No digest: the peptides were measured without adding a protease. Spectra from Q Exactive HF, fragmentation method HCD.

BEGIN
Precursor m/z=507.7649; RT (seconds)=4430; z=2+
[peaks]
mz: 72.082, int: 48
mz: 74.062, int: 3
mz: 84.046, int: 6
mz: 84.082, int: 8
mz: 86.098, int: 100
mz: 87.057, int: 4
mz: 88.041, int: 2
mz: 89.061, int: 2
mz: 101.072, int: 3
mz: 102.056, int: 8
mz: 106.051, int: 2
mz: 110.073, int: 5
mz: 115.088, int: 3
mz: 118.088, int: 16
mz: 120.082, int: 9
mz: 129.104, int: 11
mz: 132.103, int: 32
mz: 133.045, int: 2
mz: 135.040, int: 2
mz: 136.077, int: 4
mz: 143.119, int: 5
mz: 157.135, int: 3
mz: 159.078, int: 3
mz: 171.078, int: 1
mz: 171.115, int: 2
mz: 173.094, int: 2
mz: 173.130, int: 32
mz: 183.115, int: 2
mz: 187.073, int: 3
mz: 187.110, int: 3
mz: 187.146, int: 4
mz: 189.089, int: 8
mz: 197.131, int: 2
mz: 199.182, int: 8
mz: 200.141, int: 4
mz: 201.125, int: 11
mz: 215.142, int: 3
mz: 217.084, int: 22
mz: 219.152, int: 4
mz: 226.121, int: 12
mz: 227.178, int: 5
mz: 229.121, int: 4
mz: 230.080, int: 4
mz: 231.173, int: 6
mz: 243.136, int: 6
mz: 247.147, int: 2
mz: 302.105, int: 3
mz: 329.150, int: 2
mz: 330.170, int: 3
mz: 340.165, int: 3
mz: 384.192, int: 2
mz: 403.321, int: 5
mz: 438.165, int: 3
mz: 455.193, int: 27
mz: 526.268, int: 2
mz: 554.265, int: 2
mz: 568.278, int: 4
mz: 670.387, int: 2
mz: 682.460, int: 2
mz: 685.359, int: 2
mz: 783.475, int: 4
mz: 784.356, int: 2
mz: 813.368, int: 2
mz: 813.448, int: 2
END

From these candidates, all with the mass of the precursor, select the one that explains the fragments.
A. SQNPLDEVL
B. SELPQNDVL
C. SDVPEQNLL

Option B.

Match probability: 95%
Peaks accounted for: imm(L/I) (86.098); imm(V) (72.082); y(1) (132.103); int. PQND (455.193); b(2) (217.084); int. PQ (226.121); a(2) (189.089); imm(E) (102.056); imm(E-H2O) (84.046); int. EL (243.136); y(2) (231.173); int. ND (230.080); imm(N) (87.057); b(3) (330.170); int. PQN (340.165); int. EL-CO (215.142); imm(Q) (101.072); imm(D) (88.041); int. PQNDV (554.265); y(6) (685.359); int. NDV (329.150); b(7) (784.356)